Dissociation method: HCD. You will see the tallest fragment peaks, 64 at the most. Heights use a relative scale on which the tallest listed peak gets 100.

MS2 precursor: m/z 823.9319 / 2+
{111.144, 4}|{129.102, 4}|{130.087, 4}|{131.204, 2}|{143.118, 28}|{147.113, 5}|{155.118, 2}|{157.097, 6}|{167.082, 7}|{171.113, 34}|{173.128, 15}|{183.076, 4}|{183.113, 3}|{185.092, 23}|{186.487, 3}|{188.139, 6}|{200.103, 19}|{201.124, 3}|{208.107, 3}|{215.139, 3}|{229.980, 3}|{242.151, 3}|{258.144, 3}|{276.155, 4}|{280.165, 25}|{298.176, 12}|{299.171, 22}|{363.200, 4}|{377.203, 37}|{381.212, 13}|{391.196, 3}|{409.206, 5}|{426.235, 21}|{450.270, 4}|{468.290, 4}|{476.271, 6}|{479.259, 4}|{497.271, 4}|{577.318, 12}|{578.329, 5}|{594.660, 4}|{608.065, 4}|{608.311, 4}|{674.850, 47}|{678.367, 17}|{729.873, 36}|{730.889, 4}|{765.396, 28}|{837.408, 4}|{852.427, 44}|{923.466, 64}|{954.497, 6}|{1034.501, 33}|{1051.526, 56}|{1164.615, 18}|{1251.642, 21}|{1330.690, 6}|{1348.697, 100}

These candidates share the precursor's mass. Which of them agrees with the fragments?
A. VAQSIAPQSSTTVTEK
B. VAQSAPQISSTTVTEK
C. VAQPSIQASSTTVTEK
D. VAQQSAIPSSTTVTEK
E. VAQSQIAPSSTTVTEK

It's C: VAQPSIQASSTTVTEK. Matched b and y ions stand at 12 for A, 12 for B, 16 for C, 12 for D and 12 for E.

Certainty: 0.99
Peak annotations: 147.113 = y1 | 276.155 = y2 | 377.203 = y3 | 476.271 = y4 | 577.318 = y5 | 678.367 = y6 | 765.396 = y7 | 852.427 = y8 | 923.466 = y9 | 1051.526 = y10 | 1164.615 = y11 | 1251.642 = y12 | 1348.697 = y13 | 674.850 = y13^2+ | 171.113 = b2 | 299.171 = b3 | 129.102 = y1-18 | 130.087 = y1-17 | 258.144 = y2-18 | 1034.501 = y10-17 | 1330.690 = y13-18 | 729.873 = y14-18^2+ | 578.329 = b6-18 | 143.118 = a2 | 157.097 = int PS-28 | 167.082 = int PS-18 | 173.128 = int SI-28 | 183.113 = int SI-18 | 185.092 = int PS | 200.103 = int AQ | 201.124 = int SI | 242.151 = int IQ | 280.165 = int PSI-18 | 298.176 = int PSI | 426.235 = int QPSI | 497.271 = int PSIQA